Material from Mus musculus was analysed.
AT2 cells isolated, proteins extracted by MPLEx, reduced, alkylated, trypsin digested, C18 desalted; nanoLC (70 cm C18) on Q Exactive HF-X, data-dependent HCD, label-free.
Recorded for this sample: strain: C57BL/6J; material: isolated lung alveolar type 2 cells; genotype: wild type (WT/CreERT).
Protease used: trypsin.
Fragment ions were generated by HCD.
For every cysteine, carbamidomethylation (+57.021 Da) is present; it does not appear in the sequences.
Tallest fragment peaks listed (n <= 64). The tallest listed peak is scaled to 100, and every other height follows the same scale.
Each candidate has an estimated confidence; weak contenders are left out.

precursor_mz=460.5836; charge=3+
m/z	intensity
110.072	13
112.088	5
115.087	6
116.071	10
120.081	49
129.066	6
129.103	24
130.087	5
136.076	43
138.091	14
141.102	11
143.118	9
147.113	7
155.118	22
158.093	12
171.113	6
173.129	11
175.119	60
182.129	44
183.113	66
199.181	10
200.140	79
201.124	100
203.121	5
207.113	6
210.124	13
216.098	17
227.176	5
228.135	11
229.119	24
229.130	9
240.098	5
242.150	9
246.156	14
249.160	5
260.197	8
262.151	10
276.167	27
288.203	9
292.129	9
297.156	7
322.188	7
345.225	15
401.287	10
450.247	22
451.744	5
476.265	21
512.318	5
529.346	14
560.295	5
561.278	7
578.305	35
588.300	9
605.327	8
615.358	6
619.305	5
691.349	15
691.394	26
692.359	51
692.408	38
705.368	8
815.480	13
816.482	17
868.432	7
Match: VADLLYWKDTR 99%
Mods: none
Elemental formula: C64H98N16O18
Monoisotopic mass: 1378.7245 Da
Precursor mass error: +3.2 ppm
Share of listed intensity explained: 15%
Backbone bonds with an ion: 5 of 10
Source protein: Reticulon-2 (Rtn2, O70622)
Order not fixed by the main ion series: V1-A2, D3-L5, W7-D9
Fragment assignments:
| m/z | ion |
|---|---|
| 112.088 | imm(R-NH3) |
| 136.076 | imm(Y) |
| 143.118 | a2 |
| 158.093 | y1-NH3 |
| 171.113 | b2 |
| 175.119 | y1 |
| 276.167 | y2 |
| 705.368 | y5 |
| 868.432 | y6 |